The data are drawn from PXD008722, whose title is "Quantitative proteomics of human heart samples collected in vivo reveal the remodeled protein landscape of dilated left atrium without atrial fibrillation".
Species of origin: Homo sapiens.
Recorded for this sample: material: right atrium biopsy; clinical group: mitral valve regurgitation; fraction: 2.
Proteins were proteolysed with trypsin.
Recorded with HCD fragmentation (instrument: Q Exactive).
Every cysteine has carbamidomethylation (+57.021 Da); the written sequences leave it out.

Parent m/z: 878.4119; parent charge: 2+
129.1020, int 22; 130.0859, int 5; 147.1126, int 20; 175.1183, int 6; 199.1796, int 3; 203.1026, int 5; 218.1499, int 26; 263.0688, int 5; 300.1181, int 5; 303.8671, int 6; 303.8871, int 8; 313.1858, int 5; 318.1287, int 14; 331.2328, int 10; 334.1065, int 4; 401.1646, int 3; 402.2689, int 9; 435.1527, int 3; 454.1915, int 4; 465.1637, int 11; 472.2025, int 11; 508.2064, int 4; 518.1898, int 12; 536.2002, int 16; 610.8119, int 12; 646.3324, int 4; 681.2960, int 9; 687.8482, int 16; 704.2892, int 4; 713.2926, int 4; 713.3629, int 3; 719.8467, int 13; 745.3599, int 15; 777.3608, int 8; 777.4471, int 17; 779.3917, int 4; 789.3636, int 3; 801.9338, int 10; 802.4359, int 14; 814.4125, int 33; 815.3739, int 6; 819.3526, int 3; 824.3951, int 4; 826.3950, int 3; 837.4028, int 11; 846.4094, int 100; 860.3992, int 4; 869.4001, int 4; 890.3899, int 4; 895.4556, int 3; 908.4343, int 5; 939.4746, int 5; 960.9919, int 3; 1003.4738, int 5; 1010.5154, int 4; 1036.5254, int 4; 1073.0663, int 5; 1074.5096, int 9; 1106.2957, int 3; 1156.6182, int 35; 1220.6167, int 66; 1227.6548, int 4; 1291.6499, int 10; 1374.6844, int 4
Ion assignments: 129.1020 -> y1-H2O, 130.0859 -> y1-NH3, 147.1126 -> y1, 203.1026 -> b2, 218.1499 -> y2, 300.1181 -> b3-H2O, 313.1858 -> internal-PSK, 318.1287 -> b3, 331.2328 -> y3, 334.1065 -> internal-DM(ox)A, 401.1646 -> b4-CH4SO, 402.2689 -> y4, 435.1527 -> internal-TDM(ox)A, 465.1637 -> b4, 472.2025 -> b5-CH4SO, 508.2064 -> a5, 518.1898 -> b5-H2O, 536.2002 -> b5, 610.8119 -> y11 2+, 646.3324 -> y12 2+, 687.8482 -> y13-CH4SO 2+, 704.2892 -> b13-H2O 2+, 713.2926 -> b13 2+, 719.8467 -> y13 2+, 745.3599 -> y14-CH4SO 2+, 777.3608 -> y14 2+, 779.3917 -> y7, 846.4094 -> parent-CH4SO 2+, 869.4001 -> parent-H2O 2+, 908.4343 -> y8, 1036.5254 -> y9, 1156.6182 -> y11-CH4SO, 1220.6167 -> y11, 1227.6548 -> y12-CH4SO, 1291.6499 -> y12, 1374.6844 -> y13-CH4SO
Candidate: TTDM(ox)APSKETEM(ox)ALAK, probability 0.99
PTMs: oxidation on M4 and oxidation on M12 | Formula: C71H122N18O29S2 | Error: +1.5 ppm | Explained intensity: 72% | From protein: Microtubule-associated protein 4 (MAP4, P27816) | Taxon: Homo sapiens | Stretches of unproven order: P6-S7, T10-M12